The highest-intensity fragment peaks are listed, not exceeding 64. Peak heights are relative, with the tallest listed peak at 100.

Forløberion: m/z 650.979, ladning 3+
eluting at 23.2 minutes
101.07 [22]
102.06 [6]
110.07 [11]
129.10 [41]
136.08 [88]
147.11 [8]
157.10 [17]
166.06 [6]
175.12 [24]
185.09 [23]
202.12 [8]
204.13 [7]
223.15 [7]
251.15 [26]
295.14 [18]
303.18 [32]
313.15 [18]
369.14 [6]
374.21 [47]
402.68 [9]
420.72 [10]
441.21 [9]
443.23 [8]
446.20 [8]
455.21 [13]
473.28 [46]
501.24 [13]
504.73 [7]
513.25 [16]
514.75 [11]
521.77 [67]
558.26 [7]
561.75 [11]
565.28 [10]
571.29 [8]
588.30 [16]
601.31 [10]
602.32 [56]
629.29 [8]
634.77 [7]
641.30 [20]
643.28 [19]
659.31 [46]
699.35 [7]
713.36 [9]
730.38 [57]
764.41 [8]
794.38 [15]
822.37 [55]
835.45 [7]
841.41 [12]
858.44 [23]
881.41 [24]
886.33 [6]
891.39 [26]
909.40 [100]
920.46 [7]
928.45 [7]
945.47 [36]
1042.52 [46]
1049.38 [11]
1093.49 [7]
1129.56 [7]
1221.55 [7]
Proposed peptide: RQSEGTYSPSQQEVAGAR
Certainty: very high, 99%
Mods: none | Formula: C79H127N27O31 | Monoisotopic mass: 1949.9191 Da | Intensity explained: 80% | Bonds covered: 13 of 17 | From protein: Protein crumbs homolog 2 (CRB2, Q5IJ48) | Species: Homo sapiens
Fragment annotation:
b8: 909.40
imm Y: 136.08
y10^2: 521.77
y7: 730.38
y6: 602.32
b7: 822.37
y4: 374.21
b6: 659.31
y5: 473.28
y10: 1042.52
y9: 945.47
y3: 303.18
b8-H2O: 891.39
y1: 175.12
a8: 881.41
internal SP: 185.09
y8: 858.44
imm Q: 101.07
b6-H2O: 641.30
internal PSQ-H2O: 295.14
internal PSQ: 313.15
internal SP-CO: 157.10
y10-NH3^2: 513.25
a7: 794.38
b8^2: 455.21
b4: 501.24
y8-NH3: 841.41
y8-H2O^2: 420.72
y11^2: 565.28
internal PSQQ: 441.21
b7-H2O^2: 402.68
y7-NH3: 713.36
b8-H2O^2: 446.20
y9-NH3: 928.45
b10: 1093.49
b11: 1221.55
b5: 558.26
y11: 1129.56
imm E: 102.06

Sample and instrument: The material is from Homo sapiens. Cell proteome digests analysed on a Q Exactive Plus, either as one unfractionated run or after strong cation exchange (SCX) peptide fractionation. Conditions of this sample: method: strong cation exchange fractionation; extract: strong cation exchange peptide fraction; fraction: SCX fraction 5. Proteins were digested with trypsin. Precursors were fragmented using HCD.